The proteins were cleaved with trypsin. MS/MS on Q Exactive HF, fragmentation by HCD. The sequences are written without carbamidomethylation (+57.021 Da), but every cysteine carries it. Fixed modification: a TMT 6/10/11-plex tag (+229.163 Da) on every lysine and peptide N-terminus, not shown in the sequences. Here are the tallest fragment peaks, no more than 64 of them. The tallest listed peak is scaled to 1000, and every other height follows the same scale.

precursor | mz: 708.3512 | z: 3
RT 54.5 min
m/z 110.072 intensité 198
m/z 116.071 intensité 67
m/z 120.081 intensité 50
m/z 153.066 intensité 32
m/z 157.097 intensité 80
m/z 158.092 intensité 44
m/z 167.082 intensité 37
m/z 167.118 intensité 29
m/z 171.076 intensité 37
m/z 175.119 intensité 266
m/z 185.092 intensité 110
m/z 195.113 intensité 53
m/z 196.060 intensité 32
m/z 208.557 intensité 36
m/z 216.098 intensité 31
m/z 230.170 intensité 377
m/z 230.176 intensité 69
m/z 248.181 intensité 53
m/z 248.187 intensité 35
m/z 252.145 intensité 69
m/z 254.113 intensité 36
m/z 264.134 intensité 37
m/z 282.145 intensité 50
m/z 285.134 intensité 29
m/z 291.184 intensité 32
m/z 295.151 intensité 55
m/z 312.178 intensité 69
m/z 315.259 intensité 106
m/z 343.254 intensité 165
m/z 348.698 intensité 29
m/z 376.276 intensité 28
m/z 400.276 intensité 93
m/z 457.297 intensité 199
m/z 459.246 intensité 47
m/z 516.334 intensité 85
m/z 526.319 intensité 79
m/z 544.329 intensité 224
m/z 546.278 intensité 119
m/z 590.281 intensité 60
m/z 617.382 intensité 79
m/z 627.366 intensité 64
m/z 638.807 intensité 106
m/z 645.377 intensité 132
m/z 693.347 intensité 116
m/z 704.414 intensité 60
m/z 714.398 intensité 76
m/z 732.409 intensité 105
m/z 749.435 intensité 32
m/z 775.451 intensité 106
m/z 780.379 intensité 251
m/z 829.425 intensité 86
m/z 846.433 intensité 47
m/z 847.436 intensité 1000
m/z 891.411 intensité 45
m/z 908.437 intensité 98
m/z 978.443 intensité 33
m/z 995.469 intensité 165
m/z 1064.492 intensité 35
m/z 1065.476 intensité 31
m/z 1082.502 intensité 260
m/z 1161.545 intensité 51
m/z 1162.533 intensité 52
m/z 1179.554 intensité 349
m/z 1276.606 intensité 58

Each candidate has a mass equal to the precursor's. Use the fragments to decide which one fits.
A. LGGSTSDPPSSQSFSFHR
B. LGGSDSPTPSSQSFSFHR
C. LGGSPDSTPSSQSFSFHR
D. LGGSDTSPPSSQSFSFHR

A
Count the b and y ions that match: 20 for A, 15 for B, 15 for C and 18 for D.

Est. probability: 0.99
Ions assigned:
847.436  b7
230.170  intact tag
1179.554  y10
175.119  y1
1082.502  y9
780.379  y6
544.329  b4
457.297  b3
110.072  imm(H)
995.469  y8
343.254  b1
645.377  b5
546.278  y4
693.347  y5
185.092  internal PS
315.259  a1
638.807  y11 2+
732.409  b6
908.437  y7
400.276  b2
829.425  b7-H2O
516.334  a4
157.097  internal PS-CO
526.319  b4-H2O
617.382  a5
714.398  b6-H2O
312.178  y2
627.366  b5-H2O
590.281  y10 2+
704.414  a6
1276.606  y11
295.151  y2-NH3
195.113  internal PP
1162.533  y10-NH3
1161.545  y10-H2O
120.081  imm(F)
282.145  internal PPS
459.246  y3
891.411  y7-NH3
158.092  y1-NH3
167.082  internal PS-H2O
264.134  internal PPS-H2O
1064.492  y9-H2O
978.443  y8-NH3
1065.476  y9-NH3
216.098  internal SQ
167.118  internal PP-CO
285.134  internal FH